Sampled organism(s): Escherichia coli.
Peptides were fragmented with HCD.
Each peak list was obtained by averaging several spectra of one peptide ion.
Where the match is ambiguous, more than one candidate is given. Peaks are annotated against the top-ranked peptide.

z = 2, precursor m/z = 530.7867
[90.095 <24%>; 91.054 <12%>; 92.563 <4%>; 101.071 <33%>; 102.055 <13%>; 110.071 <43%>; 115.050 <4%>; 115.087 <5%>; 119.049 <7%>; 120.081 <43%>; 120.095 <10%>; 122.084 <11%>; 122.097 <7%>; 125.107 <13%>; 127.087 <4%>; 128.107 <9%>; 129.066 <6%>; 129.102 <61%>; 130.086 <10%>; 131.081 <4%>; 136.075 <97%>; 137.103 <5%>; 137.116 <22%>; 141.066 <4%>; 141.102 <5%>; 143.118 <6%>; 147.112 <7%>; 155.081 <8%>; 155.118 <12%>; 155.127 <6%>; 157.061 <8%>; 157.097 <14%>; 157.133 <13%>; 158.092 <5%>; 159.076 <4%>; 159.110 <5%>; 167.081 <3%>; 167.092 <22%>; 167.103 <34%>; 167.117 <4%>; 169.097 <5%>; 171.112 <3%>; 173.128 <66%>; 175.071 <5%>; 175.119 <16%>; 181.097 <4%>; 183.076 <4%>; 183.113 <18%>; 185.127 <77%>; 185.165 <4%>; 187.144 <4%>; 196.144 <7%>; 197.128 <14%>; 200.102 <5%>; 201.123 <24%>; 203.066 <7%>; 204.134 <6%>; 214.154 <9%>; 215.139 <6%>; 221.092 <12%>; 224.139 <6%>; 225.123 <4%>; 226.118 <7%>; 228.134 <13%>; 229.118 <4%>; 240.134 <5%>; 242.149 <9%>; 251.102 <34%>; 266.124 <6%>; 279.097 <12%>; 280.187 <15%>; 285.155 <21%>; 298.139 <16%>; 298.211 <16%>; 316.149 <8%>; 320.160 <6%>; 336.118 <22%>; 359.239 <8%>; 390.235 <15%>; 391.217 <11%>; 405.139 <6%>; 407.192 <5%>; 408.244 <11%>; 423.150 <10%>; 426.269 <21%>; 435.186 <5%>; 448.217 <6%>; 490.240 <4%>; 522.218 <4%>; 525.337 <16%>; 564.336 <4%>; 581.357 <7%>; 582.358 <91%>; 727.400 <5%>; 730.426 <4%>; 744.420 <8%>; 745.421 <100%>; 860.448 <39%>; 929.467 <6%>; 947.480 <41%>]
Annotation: {"185.13": "y1 +R(+10)", "298.21": "y2 +L", "426.27": "y3 +Q", "525.34": "y4 +V", "582.36": "y5 +G", "745.42": "y6 +Y", "860.45": "y7 +D", "947.48": "y8 +S", "201.12": "b2 +LS", "316.15": "b3 +D", "167.12": "y1-H2O", "929.47": "y8-H2O", "183.11": "b2-H2O", "298.14": "b3-H2O", "173.13": "a2", "129.10": "internal GV-CO", "157.10": "internal GV", "175.07": "internal SD-CO", "203.07": "internal SD", "214.15": "internal QL-CO", "221.09": "internal YG", "228.13": "internal VQ", "242.15": "internal QL", "251.10": "internal DY-CO", "279.10": "internal DY", "285.16": "internal GVQ", "320.16": "internal YGV", "336.12": "internal DYG", "423.15": "internal SDYG", "435.19": "internal DYGV", "448.22": "internal YGVQ", "101.07": "imm Q", "136.08": "imm Y"}
Top hit: LSDYGVQLR(+10)
Estimated confidence: 0.99
Molecular formula: C40[13C]6H75N9[15N]4O15
Calculated mass: 1059.5588 Da
Residues the ladder does not order: none